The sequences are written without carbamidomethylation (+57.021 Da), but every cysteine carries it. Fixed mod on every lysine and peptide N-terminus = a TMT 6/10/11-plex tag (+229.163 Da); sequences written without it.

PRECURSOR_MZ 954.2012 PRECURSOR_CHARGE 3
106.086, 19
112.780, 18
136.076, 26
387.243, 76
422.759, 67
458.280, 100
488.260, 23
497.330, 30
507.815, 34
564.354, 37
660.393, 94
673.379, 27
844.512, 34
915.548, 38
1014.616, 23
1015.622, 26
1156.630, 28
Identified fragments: 488.26 is y(5), 1156.63 is y(11), 497.33 is b(3) +APV, 660.39 is b(4) +Y, 844.51 is b(6) +LA, 915.55 is b(7) +A, 1014.62 is b(8) +V, 136.08 is immonium Y, 1015.62 is b(8) isotope
Proposed peptides:
1) APVYLAAVLEYLTAEILELAGNAAR 90%
Formula: C129[13C]4H215N30[15N]O38
Explained intensity: 46%
Bond coverage: 7 of 24
Neutral mass: 2859.582 Da

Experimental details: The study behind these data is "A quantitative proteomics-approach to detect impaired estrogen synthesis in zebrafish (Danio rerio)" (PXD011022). Sample organism: Danio rerio. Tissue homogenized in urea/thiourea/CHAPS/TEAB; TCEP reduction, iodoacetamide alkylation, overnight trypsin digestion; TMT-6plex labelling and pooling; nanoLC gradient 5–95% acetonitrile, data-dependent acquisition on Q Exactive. Conditions of this sample: material: testis; time: 21 days exposure. The peptides result from digestion with trypsin. MS used: Q Exactive.